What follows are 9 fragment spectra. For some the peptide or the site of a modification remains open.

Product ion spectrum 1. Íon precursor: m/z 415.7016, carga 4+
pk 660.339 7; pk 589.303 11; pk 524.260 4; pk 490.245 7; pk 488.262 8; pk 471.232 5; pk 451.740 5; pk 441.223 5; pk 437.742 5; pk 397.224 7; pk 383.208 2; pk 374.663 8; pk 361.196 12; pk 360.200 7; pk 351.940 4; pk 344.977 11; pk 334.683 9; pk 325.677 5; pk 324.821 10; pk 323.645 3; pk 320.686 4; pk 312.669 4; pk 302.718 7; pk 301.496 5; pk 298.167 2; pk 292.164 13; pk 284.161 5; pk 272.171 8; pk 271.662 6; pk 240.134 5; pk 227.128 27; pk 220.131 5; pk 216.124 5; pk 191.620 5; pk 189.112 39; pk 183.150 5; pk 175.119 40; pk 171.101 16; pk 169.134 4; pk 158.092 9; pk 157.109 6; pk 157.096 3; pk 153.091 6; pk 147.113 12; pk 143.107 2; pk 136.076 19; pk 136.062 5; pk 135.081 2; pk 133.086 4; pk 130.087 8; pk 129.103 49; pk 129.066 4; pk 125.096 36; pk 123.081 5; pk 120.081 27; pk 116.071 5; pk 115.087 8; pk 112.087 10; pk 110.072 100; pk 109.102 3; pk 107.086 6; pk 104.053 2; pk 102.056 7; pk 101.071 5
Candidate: RRGS[Phospho]QTPHATQNAR
Assignment confidence: 80%
Other contenders: RRGSQT[Phospho]PHATQNAR (20%)
The site of the modification is ambiguous.
Fragment ions for the leading candidate:
101.071: immonium Q
110.072: immonium H
112.087: immonium R-NH3
157.109: b2++
158.092: y1-NH3
175.119: y1
220.131: b4-H3PO4++
284.161: b5-H3PO4++
334.683: b6-H3PO4++
360.200: y3
374.663: b6-H2O++
383.208: b7-H3PO4++
451.740: b8-H3PO4++
471.232: y4-NH3
488.262: y4
589.303: y5
660.339: y6

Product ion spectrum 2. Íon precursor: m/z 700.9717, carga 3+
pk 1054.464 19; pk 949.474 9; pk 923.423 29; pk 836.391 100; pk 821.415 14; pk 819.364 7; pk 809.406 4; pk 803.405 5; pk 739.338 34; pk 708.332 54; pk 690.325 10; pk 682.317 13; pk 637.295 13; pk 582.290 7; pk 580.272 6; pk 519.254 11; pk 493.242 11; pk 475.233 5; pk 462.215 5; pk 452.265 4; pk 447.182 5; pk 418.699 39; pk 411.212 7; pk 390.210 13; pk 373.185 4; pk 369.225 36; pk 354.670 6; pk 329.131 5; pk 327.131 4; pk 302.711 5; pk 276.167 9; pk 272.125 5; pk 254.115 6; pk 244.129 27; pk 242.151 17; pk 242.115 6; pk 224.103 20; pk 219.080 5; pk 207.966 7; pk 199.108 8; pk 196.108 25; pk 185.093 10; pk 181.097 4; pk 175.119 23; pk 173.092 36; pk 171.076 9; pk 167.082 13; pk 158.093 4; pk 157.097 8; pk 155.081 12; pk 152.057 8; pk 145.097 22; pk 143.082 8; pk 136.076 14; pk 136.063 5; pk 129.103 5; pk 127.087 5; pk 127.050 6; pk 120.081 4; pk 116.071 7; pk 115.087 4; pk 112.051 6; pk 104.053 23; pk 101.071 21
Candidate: GS[Phospho]PPTASGALQMSPGYENTR
Assignment confidence: 75%
Other contenders: GSPPTAS[Phospho]GALQMSPGYENTR (15%); GSPPT[Phospho]ASGALQMSPGYENTR (5%)
The site of the modification is ambiguous.
Fragment ions for the leading candidate:
101.071: immonium Q
104.053: immonium M
127.050: b2-H3PO4
127.087: int(PG-CO)
136.076: immonium Y
145.097: int(TA-CO)
155.081: int(PG)
157.097: int(SP-CO)
158.093: y1-NH3
167.082: int(SP-H2O)
173.092: int(TA)
175.119: y1
181.097: int(PT-H2O)
185.093: int(SP)
199.108: int(PT)
219.080: int(MS)
224.103: b3-H3PO4
242.115: int(SPG)
242.151: int(LQ)
276.167: y2
373.185: y3-NH3
390.210: y3
418.699: y7++
462.215: y8++
493.242: b6-H3PO4
519.254: y4
580.272: b7-H3PO4
637.295: b8-H3PO4
682.317: y5
708.332: b9-H3PO4
739.338: y6
819.364: y7-NH3
821.415: b10-H3PO4
836.391: y7
923.423: y8
949.474: b11-H3PO4
1054.464: y9

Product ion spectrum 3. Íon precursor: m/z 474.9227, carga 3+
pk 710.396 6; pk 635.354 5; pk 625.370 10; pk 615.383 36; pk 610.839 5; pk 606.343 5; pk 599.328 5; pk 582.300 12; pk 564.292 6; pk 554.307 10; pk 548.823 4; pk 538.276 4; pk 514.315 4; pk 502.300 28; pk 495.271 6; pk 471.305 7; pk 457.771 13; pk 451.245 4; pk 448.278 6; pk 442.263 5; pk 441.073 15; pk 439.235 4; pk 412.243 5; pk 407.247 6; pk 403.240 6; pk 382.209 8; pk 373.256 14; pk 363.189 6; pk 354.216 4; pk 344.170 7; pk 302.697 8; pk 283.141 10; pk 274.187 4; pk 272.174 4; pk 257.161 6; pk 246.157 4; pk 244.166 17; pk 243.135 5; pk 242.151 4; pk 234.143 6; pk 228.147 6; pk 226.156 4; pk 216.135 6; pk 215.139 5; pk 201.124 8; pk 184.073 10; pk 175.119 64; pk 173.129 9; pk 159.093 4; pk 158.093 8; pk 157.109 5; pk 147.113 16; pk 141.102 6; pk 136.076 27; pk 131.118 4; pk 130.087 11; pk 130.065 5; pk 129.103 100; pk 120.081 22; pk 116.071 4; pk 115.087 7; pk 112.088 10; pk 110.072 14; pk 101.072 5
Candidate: RAPS[Phospho]TSKLEVVR
Assignment confidence: 35%
Other contenders: RAPST[Phospho]SKLEVVR (35%); RAPSTS[Phospho]KLEVVR (30%)
The site of the modification is ambiguous.
Fragment ions for the leading candidate:
112.088: immonium R-NH3
157.109: y1-H2O
158.093: y1-NH3
175.119: y1
228.147: b2
257.161: y2-NH3
274.187: y2
373.256: y3
407.247: y7-NH3++
412.243: b8-H3PO4++
442.263: p-H3PO4+++
457.771: y8-NH3++
495.271: b5-H3PO4
502.300: y4
582.300: b6-H3PO4
615.383: y5
710.396: b7-H3PO4

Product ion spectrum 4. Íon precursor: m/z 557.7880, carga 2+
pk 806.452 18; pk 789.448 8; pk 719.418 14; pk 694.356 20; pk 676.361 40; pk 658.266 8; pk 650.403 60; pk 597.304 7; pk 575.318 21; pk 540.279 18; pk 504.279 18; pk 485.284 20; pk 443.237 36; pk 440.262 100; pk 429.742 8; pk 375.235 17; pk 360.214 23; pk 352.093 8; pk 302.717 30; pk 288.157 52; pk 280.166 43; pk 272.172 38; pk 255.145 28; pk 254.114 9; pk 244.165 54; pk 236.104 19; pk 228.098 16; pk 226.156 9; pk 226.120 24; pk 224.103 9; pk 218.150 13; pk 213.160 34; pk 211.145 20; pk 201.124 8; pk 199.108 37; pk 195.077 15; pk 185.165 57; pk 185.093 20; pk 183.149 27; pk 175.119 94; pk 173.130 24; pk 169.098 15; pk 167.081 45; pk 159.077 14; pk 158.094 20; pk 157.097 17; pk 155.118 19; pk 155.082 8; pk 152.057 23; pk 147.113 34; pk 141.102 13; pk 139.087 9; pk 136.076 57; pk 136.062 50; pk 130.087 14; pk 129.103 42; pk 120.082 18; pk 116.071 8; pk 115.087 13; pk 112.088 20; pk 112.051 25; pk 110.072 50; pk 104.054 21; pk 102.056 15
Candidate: LPSS[Phospho]PLPAPR
Assignment confidence: 98%
Calculated mass: 1113.5584 Da | Explained intensity: 31% | Bonds covered: 5 of 9 | Residues whose order the peaks leave open: L1-P2, S3-S4, P5-L6, P7-A8
Fragment ions:
112.088: immonium R-NH3
158.094: y1-NH3
175.119: y1
183.149: a2
211.145: b2
255.145: y2-NH3
272.172: y2
280.166: b3-H2O
352.093: int(PSS[Phospho])
360.214: y7-H3PO4++
440.262: y4
650.403: y6
719.418: y7-H3PO4
806.452: y8-H3PO4

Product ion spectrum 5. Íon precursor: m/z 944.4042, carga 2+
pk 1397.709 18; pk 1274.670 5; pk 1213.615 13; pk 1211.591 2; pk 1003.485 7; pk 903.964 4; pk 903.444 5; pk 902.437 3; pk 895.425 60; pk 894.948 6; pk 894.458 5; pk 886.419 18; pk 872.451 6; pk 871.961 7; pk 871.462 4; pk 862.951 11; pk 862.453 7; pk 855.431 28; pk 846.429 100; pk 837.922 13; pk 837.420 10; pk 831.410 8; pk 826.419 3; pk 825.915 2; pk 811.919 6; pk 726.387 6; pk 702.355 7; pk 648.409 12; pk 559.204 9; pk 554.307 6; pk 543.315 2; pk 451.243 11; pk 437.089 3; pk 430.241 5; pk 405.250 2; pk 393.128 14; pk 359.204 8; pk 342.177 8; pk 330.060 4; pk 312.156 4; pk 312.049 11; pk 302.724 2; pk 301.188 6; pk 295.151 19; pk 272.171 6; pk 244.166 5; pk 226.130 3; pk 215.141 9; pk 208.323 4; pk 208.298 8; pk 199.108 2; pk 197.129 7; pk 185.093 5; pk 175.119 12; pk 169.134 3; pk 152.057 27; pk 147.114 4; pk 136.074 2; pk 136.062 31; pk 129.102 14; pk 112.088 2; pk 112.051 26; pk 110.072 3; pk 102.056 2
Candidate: S[Phospho]RS[Phospho]PSPLTAEGGSAAPSR
Assignment confidence: 98%
Calculated mass: 1886.7925 Da | Explained intensity: 26% | Bonds covered: 9 of 17 | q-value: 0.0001 | Residues whose order the peaks leave open: S1-S3, P4-S5, P6-L7, G11-A14, P16-S17
Fragment ions:
102.056: immonium E
112.088: immonium R-NH3
175.119: y1
226.130: b2-H3PO4
342.177: y3-NH3
359.204: y3
393.128: b3-H3PO4
430.241: y4
702.355: y8
811.919: y17-H3PO4++
831.410: y9
895.425: p-H3PO4++
902.437: y10
1003.485: y11
1213.615: y13
1397.709: y15

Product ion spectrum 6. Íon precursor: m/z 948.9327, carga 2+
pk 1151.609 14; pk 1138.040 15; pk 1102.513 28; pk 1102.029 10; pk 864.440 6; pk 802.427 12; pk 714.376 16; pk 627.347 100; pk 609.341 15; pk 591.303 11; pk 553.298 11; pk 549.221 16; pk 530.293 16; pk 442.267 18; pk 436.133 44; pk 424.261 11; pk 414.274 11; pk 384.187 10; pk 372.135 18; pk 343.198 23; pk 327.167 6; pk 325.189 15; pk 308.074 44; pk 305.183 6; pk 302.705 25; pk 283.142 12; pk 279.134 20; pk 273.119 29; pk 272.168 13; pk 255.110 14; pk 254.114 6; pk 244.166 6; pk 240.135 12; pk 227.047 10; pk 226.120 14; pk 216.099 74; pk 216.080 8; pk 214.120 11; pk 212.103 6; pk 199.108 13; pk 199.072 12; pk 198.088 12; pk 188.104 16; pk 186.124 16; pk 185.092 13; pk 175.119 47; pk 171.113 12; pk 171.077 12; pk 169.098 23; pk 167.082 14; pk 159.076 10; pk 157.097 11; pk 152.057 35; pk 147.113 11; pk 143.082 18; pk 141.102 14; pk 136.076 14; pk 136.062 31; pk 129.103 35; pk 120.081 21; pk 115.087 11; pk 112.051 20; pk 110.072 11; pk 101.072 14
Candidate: C[Carbamidomethyl]M[Oxidation]QLVS[Phospho]PSLASPPQTGK
Assignment confidence: 85%
Other contenders: C[Carbamidomethyl]M[Oxidation]QLVSPS[Phospho]LASPPQTGK (10%)
The site of the modification is ambiguous.
Calculated mass: 1895.8522 Da | Explained intensity: 33% | Bonds covered: 8 of 16 | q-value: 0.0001 | Residues whose order the peaks leave open: C1-M2, V5-A10, P13-Q14, T15-G16
Fragment ions for the leading candidate:
101.072: immonium Q
129.103: y1-H2O
147.113: y1
186.124: y2-H2O
305.183: y3
308.074: b2
327.167: int(PQT)
372.135: b3-CH4SO
384.187: int(PQTG)
436.133: b3
530.293: y5
549.221: b4
553.298: int(PSLASP)
609.341: y6-H2O
627.347: y6
714.376: y7
1151.609: y12-H3PO4

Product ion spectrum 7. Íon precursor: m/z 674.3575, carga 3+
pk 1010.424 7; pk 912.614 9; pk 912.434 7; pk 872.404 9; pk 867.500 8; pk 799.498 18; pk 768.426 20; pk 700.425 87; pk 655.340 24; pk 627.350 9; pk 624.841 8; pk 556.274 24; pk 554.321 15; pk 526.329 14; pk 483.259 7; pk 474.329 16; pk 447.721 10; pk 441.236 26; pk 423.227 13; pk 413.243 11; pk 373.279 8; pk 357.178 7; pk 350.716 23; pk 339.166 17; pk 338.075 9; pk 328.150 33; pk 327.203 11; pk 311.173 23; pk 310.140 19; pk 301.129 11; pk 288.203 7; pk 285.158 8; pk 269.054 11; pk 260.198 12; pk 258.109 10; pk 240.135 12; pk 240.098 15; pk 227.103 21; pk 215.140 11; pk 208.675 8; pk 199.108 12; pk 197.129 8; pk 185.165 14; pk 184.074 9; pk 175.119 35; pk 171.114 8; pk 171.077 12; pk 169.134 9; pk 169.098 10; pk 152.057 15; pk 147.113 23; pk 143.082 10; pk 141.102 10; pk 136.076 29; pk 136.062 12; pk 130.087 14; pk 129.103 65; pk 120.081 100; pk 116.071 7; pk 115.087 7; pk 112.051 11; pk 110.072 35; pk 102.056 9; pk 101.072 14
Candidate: S[Phospho]TSVPTKNDVLVPETLLK
Assignment confidence: 50%
Other contenders: ST[Phospho]SVPTKNDVLVPETLLK (40%)
The site of the modification is ambiguous.
Fragment ions for the leading candidate:
102.056: immonium E
129.103: y1-H2O
130.087: y1-NH3
147.113: y1
171.077: b2-H3PO4
258.109: b3-H3PO4
260.198: y2
269.054: b2
310.140: int(PET-H2O)
327.203: int(PTK)
328.150: int(PET)
338.075: b3-H2O
350.716: y6++
357.178: b4-H3PO4
373.279: y3
441.236: int(PETL)
474.329: y4
554.321: int(PETLL)
556.274: int(PTKND)
655.340: int(PTKNDV)
700.425: y6
799.498: y7
1010.424: b9

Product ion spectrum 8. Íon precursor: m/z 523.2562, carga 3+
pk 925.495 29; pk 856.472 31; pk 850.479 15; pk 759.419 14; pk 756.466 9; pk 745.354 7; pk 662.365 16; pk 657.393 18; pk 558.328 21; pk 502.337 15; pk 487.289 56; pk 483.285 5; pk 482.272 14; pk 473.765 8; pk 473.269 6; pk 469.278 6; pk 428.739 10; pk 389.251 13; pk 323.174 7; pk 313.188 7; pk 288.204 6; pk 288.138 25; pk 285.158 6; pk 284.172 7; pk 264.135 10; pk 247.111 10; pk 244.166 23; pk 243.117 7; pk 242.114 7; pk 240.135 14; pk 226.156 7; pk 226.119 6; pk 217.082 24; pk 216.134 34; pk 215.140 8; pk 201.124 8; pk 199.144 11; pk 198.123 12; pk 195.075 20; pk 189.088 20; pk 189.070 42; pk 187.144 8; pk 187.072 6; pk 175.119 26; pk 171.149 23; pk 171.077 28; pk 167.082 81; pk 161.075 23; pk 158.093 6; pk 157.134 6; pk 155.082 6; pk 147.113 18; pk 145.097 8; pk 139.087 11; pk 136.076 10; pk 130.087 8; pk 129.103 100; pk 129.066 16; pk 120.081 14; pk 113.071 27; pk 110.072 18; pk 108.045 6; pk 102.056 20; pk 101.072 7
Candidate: TDLSKS[Phospho]PPC[Carbamidomethyl]LTIR
Assignment confidence: 90%
Other contenders: TDLS[Phospho]KSPPC[Carbamidomethyl]LTIR (10%)
The site of the modification is ambiguous.
Calculated mass: 1566.7477 Da | Explained intensity: 20% | Bonds covered: 8 of 12 | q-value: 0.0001 | Residues whose order the peaks leave open: T1-D2, L3-S6
Fragment ions for the leading candidate:
158.093: y1-NH3
175.119: y1
189.088: a2
217.082: b2
288.204: y2
323.174: y5-NH3++
389.251: y3
428.739: y7++
502.337: y4
662.365: y5
759.419: y6
856.472: y7
925.495: y8-H3PO4

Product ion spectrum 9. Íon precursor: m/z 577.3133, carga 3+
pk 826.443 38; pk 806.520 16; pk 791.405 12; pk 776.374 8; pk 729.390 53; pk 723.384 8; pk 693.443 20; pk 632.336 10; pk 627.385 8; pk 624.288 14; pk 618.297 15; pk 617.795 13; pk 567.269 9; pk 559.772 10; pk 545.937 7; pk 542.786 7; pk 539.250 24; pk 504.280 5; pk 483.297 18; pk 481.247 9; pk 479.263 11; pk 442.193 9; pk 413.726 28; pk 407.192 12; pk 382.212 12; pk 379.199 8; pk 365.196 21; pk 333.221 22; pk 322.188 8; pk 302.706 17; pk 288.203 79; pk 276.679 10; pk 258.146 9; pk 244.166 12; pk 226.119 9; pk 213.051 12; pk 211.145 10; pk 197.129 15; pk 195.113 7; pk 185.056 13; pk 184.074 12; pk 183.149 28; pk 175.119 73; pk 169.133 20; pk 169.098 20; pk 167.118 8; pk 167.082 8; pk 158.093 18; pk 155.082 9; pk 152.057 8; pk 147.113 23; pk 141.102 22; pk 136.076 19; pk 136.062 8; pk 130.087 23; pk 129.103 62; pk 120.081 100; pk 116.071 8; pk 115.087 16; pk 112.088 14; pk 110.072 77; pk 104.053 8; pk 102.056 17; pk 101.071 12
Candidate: KLSAT[Phospho]PILPPQTDLR
Assignment confidence: 80%
Other contenders: KLS[Phospho]ATPILPPQTDLR (15%)
The site of the modification is ambiguous.
Fragment ions for the leading candidate:
101.071: immonium Q
112.088: immonium R-NH3
158.093: y1-NH3
175.119: y1
288.203: y2
365.196: y6++
413.726: y7++
442.193: int(PQTD)
483.297: b5-H3PO4
504.280: y4
539.250: int(PPQTD)
632.336: y5
729.390: y6
791.405: b7
806.520: b8-H3PO4
826.443: y7

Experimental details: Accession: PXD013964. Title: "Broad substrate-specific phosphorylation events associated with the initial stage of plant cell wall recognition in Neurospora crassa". This one is from Neurospora crassa. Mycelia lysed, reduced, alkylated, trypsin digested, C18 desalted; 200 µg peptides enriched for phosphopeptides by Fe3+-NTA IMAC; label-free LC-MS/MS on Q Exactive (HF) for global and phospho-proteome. Protein cleavage by trypsin.